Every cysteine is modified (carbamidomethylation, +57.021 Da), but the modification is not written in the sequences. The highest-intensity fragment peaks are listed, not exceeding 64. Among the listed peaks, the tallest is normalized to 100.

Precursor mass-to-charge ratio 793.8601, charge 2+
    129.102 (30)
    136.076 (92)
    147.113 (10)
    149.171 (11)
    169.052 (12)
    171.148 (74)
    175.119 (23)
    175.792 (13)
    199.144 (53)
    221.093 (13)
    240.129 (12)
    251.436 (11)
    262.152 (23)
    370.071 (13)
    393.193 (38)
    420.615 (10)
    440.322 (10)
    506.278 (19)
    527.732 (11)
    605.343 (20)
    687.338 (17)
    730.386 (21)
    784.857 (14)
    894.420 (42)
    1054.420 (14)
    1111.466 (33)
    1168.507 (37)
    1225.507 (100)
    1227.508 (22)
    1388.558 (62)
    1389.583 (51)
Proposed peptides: {"VVYGGGCCEVIMSR": "99%"}
Modifications: only the fixed ones; Chemical formula: C65H107N19O21S3; Mass error: +0.3 ppm; Intensity explained: 72%; Cleavages seen: 11 of 13; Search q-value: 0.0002; Neutral mass: 1585.706 Da
Marked peaks: 1225.507 is y11, 136.076 is imm(Y), 171.148 is a2, 1388.558 is y12, 199.144 is b2, 894.420 is y7, 393.193 is y3, 1168.507 is y10, 1111.466 is y9, 262.152 is y2, 175.119 is y1, 605.343 is y5, 506.278 is y4, 784.857 is prec-H2O^2+, 221.093 is internal YG, 527.732 is y8^2+

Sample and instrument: Digestion: trypsin. Spectra from Q Exactive HF.